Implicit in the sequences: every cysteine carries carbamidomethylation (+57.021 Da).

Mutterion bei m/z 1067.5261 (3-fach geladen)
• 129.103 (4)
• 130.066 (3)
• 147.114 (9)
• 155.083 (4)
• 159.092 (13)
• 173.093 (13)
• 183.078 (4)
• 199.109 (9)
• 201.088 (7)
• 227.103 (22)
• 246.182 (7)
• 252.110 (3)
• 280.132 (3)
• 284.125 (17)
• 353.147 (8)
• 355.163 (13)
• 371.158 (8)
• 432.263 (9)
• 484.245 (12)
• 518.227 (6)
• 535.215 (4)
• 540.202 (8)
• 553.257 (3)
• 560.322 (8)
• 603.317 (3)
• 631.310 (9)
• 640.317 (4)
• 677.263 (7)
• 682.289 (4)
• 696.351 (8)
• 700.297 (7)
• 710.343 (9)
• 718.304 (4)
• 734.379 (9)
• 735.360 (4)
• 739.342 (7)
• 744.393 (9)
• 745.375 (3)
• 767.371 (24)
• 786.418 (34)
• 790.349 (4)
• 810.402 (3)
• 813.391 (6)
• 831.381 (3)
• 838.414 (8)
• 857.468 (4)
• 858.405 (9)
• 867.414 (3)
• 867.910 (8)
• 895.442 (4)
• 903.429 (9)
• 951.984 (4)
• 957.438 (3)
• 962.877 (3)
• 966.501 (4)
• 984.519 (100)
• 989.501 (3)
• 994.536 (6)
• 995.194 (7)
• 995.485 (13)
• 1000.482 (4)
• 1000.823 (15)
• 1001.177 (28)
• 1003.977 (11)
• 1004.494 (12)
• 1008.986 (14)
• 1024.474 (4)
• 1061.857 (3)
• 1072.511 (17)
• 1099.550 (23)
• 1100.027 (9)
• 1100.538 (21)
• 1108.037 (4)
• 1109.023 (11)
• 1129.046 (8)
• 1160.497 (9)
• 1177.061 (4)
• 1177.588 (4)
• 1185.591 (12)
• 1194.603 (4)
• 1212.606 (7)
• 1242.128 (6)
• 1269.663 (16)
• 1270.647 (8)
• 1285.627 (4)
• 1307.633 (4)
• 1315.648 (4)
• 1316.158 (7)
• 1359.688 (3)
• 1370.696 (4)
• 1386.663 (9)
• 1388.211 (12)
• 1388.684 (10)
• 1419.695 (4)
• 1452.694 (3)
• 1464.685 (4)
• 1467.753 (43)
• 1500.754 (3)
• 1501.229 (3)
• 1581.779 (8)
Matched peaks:
| m/z | ion |
|---|---|
| 129.103 | y1-H2O |
| 147.114 | y1 |
| 159.092 | Imm-W |
| 173.093 | a2 |
| 183.078 | b2-H2O |
| 199.109 | int PT |
| 201.088 | b2 |
| 227.103 | int PE |
| 246.182 | y2 |
| 252.110 | int HN |
| 280.132 | b3-H2O |
| 284.125 | int PEG |
| 355.163 | int PEQ |
| 371.158 | int PEGS |
| 432.263 | y3 |
| 484.245 | y8-NH3^2 |
| 518.227 | int PEGSF |
| 560.322 | y4 |
| 631.310 | int PEGSFI |
| 700.297 | b7-H2O |
| 718.304 | b7 |
| 734.379 | y13^2 |
| 739.342 | int PTPEQW |
| 786.418 | y6 |
| 813.391 | b8-H2O |
| 831.381 | b8 |
| 858.405 | b16-H2O^2 |
| 867.414 | b16^2 |
| 895.442 | y16^2 |
| 957.438 | b18-H2O^2 |
| 966.501 | y8-H2O |
| 984.519 | y8 |
| 1003.977 | y18^2 |
| 1061.857 | p-NH3^3 |
| 1072.511 | y19^2 |
| 1099.550 | y9 |
| 1100.027 | b21-H2O^2 |
| 1100.538 | b21-H2O^2 13C |
| 1109.023 | b21^2 |
| 1129.046 | y20^2 |
| 1177.061 | y21-NH3^2 |
| 1185.591 | y21^2 |
| 1194.603 | b11 |
| 1212.606 | y10 |
| 1242.128 | y22^2 |
| 1269.663 | y11 |
| 1315.648 | y23^2 |
| 1316.158 | y23^2 13C |
| 1370.696 | y12 |
| 1464.685 | b14-H2O |
| 1467.753 | y13 |
| 1500.754 | y27^2 |
| 1581.779 | y14 |
Candidates, best first:
#1 EAPEGSFILLHGCAHNPTGIDPTPEQWVK (confidence 99%)
Molecular formula: C143H214N38O44S; Error: +5.2 ppm; Cleavages seen: 20 of 28; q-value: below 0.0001; Neutral mass: 3199.556 Da; Order taken from the database: E1-A2, P3-S6, G12-C13, A14-H15, P22-T23, P24-E25

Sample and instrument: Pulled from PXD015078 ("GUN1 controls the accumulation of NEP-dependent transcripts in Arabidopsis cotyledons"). The material is from Arabidopsis thaliana. The sample: strain: Col-0; genotype: wild type; material: seedlings (cotyledons); treatment: none (no lincomycin); time: 6 days after sowing; extract: soluble protein fraction. Digestion protease: trypsin. The spectra were recorded on Q Exactive.